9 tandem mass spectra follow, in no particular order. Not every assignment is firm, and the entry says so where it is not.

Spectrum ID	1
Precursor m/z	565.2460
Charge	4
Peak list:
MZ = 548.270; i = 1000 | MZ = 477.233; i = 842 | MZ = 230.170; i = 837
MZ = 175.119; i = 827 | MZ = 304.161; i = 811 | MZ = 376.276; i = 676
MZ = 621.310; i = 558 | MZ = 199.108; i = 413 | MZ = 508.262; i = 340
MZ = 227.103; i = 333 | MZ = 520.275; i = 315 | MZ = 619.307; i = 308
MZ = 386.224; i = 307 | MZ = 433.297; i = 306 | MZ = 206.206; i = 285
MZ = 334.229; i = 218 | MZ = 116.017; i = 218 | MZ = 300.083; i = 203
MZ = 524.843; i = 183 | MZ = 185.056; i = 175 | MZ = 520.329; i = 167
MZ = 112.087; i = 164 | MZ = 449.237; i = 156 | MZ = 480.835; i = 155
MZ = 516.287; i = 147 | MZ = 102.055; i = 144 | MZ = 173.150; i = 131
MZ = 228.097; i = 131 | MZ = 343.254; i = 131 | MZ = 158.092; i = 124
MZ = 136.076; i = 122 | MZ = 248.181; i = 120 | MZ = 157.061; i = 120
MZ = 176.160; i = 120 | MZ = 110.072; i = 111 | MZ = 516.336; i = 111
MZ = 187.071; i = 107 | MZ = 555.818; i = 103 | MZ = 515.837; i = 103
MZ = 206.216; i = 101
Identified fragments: -
Sequence: no confident match
Measured neutral mass: 2256.955 Da

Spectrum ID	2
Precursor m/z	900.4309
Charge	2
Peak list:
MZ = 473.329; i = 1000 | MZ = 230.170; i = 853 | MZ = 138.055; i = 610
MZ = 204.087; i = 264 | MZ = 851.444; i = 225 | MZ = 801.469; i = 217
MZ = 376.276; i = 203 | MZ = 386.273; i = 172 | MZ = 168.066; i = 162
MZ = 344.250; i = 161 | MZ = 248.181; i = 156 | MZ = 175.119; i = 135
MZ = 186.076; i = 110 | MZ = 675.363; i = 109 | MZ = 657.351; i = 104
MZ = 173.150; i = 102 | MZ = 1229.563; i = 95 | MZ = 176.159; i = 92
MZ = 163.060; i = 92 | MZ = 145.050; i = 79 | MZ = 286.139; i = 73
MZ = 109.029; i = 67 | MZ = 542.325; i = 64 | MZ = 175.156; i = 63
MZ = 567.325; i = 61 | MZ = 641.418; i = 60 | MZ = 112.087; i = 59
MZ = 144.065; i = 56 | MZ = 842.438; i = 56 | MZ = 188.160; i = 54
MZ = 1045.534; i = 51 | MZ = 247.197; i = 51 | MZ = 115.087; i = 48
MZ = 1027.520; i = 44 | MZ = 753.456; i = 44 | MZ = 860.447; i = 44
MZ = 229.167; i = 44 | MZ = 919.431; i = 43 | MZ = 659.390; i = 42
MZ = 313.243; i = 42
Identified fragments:
- 376.28: y1 +K[TMT6plex]
- 473.33: y2 +P
- 659.39: y4 +GE
- 801.47: y6 +AA
- 1045.53: y8 +ED
- 386.27: b1 +[TMT6plex]-R
- 1027.52: y8-H2O
- 542.33: b3-H3PO4
- 657.35: b4-H3PO4
- 1229.56: b10-H3PO4
- 851.44: prec-H3PO4++
- 112.09: R-NH3 immonium
- 230.17: cleaved tag
Sequence: [TMT6plex]-RS[Phospho]SDEDAAGEPK[TMT6plex] (0.85) / [TMT6plex]-RSS[Phospho]DEDAAGEPK[TMT6plex] (0.15)
The fragments leave the site open.
Modifications: a TMT 6/10/11-plex tag on the N-terminus, phosphorylation on S2 and a TMT 6/10/11-plex tag on K12 | Bonds covered: 6 of 11 | Measured neutral mass: 1798.847 Da

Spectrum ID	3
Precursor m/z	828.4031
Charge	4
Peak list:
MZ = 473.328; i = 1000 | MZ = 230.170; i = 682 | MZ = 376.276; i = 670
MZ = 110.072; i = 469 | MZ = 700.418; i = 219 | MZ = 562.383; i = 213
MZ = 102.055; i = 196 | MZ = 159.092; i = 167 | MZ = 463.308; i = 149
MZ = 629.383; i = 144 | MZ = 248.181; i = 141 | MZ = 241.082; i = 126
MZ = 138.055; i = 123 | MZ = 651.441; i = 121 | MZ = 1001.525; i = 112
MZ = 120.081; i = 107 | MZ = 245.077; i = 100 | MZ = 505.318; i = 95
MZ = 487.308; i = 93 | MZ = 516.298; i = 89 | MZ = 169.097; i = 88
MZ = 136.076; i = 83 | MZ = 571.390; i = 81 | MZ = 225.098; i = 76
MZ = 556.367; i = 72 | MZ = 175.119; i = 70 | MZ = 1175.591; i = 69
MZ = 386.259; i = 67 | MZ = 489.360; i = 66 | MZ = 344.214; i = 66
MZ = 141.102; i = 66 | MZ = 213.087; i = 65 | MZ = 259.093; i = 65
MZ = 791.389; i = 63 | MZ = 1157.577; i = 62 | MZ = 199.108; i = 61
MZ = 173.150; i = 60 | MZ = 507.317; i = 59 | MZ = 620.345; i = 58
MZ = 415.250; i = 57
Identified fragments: -
Sequence: no reliable match
Measured neutral mass: 3309.583 Da

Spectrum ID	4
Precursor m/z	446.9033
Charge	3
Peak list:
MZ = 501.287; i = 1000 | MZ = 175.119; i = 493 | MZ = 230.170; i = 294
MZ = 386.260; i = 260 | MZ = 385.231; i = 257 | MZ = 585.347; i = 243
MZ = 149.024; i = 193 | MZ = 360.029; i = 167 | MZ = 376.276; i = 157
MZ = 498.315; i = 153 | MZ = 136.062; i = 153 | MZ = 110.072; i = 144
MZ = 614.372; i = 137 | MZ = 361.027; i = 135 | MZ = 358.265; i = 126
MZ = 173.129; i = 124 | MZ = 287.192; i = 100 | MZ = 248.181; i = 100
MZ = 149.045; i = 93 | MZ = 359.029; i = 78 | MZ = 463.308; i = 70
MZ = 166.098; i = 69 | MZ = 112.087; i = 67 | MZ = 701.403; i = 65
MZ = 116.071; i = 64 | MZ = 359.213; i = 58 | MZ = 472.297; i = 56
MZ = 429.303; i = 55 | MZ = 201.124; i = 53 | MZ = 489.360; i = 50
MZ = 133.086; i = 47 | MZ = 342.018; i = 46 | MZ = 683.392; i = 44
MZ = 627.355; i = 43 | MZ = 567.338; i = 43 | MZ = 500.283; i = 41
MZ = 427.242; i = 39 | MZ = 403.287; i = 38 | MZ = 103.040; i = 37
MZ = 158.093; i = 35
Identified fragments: -
Sequence: unidentified
Measured neutral mass: 1337.688 Da

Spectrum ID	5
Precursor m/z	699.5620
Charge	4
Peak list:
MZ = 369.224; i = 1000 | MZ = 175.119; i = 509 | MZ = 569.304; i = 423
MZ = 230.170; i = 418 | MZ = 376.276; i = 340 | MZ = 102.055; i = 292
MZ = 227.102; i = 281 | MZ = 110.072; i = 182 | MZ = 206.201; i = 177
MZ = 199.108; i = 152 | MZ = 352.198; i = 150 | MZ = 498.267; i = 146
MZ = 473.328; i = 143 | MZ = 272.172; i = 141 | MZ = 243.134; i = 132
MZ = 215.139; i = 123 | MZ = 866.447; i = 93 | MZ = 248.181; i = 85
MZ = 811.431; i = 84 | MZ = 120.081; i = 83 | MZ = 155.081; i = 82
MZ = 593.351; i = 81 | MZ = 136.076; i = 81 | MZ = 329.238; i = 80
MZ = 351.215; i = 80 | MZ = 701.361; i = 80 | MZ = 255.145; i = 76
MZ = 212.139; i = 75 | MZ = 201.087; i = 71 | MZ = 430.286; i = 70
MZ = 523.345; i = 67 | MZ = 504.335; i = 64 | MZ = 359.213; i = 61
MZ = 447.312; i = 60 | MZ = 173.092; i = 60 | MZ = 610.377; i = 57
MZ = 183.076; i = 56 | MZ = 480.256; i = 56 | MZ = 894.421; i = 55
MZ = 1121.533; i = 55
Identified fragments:
- 175.12: y1 +R
- 272.17: y2 +P
- 369.22: y3 +P
- 498.27: y4 +E
- 569.30: y5 +A
- 811.43: y7 +LE
- 329.24: b1 +[TMT6plex]-V
- 430.29: b2 +T
- 593.35: b3 +Y
- 866.45: b6 +TGD
- 255.15: y2-NH3
- 351.22: y3-H2O
- 352.20: y3-NH3
- 480.26: y4-H2O
- 1121.53: b9-H2O
- 173.09: internal-EA-CO
- 183.08: internal-EA-H2O
- 199.11: internal-PE-CO
- 201.09: internal-EA
- 215.14: internal-EL-CO
- 227.10: internal-PE
- 243.13: internal-EL
- 102.06: E immonium
- 110.07: H immonium
- 136.08: Y immonium
- 230.17: cleaved tag
Sequence: [TMT6plex]-VTYTGDGSEHEGDT[Phospho]PELEAEPPR (0.55) / [TMT6plex]-VTYTGDGS[Phospho]EHEGDTPELEAEPPR (0.30)
The fragments leave the site open.
Measured neutral mass: 2794.219 Da

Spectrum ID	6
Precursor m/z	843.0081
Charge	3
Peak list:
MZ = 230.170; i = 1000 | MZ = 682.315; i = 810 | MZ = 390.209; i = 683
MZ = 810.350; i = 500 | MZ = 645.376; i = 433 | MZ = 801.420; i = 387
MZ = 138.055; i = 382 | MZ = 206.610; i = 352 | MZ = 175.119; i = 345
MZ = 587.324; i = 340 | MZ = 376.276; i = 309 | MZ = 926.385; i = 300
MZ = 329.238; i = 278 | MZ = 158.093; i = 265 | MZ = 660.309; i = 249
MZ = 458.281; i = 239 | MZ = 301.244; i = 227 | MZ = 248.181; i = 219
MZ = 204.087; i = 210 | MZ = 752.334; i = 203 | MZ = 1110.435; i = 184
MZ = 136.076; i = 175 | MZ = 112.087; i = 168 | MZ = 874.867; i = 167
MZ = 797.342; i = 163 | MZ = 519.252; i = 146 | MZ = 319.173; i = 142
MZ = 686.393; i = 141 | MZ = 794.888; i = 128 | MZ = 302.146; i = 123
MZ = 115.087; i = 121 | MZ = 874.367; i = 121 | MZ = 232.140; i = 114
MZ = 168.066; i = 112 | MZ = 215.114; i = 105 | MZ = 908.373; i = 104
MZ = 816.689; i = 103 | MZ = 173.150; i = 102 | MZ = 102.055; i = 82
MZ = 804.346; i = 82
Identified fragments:
- 175.12: y1 +R
- 232.14: y2 +G
- 319.17: y3 +S
- 390.21: y4 +A
- 519.25: y5 +E
- 682.32: y6 +Y
- 797.34: y7 +D
- 926.39: y8 +E
- 329.24: b1 +[TMT6plex]-V
- 458.28: b2 +E
- 587.32: b3 +E
- 686.39: b4 +V
- 801.42: b5 +D
- 660.31: b9++
- 158.09: y1-NH3
- 215.11: y2-NH3
- 302.15: y3-NH3
- 908.37: y8-H2O
- 1110.44: y10-H3PO4
- 752.33: b11-H3PO4++
- 874.37: b13-H3PO4++
- 301.24: a1
- 810.35: prec-H3PO4+++
- 102.06: E immonium
- 112.09: R-NH3 immonium
- 136.08: Y immonium
- 230.17: cleaved tag
- 874.87: b13-H3PO4++ iso1
Sequence: [TMT6plex]-VEEVDRSC[Carbamidomethyl]DS[Phospho]DEDYEASGR (0.98)
Modifications: a TMT 6/10/11-plex tag on the N-terminus, carbamidomethylation on C8 and phosphorylation on S10 | Bonds covered: 14 of 18 | Measured neutral mass: 2526.002 Da

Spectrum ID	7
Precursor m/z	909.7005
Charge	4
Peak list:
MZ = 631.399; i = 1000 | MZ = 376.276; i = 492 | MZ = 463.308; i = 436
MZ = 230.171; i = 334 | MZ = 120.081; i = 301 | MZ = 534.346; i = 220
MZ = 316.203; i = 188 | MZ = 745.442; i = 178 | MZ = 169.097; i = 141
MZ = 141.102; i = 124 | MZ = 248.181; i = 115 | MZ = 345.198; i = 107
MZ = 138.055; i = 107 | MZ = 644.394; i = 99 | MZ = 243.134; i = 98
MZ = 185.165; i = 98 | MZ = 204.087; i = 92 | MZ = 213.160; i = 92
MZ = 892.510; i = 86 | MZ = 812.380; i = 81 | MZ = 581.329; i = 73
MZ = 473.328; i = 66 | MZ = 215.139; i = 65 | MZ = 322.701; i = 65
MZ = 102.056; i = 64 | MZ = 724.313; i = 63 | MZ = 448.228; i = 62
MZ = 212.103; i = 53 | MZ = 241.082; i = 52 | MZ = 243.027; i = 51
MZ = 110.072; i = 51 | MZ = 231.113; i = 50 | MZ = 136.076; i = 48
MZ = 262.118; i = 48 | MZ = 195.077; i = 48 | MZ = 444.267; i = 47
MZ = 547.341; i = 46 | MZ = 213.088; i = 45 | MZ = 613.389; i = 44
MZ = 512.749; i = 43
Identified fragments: -
Sequence: no reliable match
Measured neutral mass: 3634.773 Da

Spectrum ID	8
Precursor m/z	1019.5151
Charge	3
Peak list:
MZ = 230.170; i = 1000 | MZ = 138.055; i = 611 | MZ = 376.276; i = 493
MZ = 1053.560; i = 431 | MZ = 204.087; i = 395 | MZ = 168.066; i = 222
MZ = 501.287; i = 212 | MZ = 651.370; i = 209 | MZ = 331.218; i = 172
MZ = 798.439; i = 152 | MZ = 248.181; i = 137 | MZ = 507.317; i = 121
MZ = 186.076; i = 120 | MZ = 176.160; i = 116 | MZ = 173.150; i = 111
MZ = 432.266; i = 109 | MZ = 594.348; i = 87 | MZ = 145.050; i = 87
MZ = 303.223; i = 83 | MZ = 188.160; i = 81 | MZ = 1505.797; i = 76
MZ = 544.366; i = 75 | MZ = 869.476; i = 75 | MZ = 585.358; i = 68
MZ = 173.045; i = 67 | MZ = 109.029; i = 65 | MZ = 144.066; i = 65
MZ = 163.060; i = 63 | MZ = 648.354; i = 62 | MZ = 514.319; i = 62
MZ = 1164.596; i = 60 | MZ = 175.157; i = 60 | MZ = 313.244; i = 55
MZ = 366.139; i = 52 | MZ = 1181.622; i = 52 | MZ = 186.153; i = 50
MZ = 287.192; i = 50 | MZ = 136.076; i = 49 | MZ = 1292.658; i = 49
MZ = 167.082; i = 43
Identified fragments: -
Sequence: none found
Measured neutral mass: 3055.523 Da

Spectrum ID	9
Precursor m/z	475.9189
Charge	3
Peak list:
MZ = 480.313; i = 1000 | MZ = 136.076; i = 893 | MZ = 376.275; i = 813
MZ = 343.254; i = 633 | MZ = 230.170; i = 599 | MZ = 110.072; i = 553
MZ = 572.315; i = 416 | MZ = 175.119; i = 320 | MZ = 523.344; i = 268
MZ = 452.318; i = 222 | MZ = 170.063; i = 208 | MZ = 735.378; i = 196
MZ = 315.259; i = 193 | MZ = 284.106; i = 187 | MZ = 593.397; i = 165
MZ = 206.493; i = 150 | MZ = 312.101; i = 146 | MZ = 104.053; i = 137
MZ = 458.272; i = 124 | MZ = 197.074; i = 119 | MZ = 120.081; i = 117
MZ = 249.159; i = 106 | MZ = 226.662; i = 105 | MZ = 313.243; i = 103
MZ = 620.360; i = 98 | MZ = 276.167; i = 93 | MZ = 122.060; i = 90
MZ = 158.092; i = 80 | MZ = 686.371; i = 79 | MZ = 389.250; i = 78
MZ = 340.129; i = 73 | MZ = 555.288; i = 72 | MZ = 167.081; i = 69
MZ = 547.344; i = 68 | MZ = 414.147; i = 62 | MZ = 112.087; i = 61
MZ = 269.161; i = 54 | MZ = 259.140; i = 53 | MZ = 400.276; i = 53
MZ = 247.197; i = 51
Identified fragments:
- 175.12: y1 +R
- 276.17: y2 +T
- 389.25: y3 +L
- 343.25: b1 +[TMT6plex]-L
- 480.31: b2 +H
- 593.40: b3 +L
- 158.09: y1-NH3
- 259.14: y2-NH3
- 458.27: y4-H3PO4
- 572.32: y5-H3PO4
- 735.38: y6-H3PO4
- 315.26: a1
- 452.32: a2
- 110.07: H immonium
- 112.09: R-NH3 immonium
- 136.08: Y immonium
- 230.17: cleaved tag
Sequence: [TMT6plex]-LHLYNS[Phospho]LTR (0.99)
Modifications: a TMT 6/10/11-plex tag on the N-terminus and phosphorylation on S6 | Bonds covered: 6 of 8 | Measured neutral mass: 1424.735 Da

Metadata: Organism(s): Homo sapiens. Recorded on Q Exactive.